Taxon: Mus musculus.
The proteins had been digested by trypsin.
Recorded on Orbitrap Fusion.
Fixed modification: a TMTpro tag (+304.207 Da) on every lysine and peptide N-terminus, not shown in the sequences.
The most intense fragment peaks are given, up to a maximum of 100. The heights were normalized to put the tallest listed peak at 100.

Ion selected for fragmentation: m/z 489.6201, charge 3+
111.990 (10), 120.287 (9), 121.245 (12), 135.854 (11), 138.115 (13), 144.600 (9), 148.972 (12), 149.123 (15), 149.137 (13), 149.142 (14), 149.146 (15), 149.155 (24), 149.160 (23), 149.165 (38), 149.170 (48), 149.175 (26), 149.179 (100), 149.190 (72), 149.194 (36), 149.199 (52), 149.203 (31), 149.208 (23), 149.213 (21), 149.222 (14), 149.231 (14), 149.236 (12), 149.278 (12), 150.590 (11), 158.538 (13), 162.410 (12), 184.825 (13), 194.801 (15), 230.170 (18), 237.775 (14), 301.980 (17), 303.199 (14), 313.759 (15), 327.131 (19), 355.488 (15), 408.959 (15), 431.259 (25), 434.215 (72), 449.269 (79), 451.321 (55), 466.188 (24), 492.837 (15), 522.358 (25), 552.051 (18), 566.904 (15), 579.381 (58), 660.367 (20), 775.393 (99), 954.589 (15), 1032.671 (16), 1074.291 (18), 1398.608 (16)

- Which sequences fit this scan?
  GSPGGDLGAK (near certain, 99%)

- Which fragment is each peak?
  327.131 internal PGGD, 431.259 b2-H2O, 449.269 b2, 451.321 y1, 522.358 y2, 579.381 y3, 660.367 b5, 775.393 b6

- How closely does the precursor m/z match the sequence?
  Calc. m/z 489.6201, error -0.1 ppm.

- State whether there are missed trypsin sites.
  Missed sites: 0.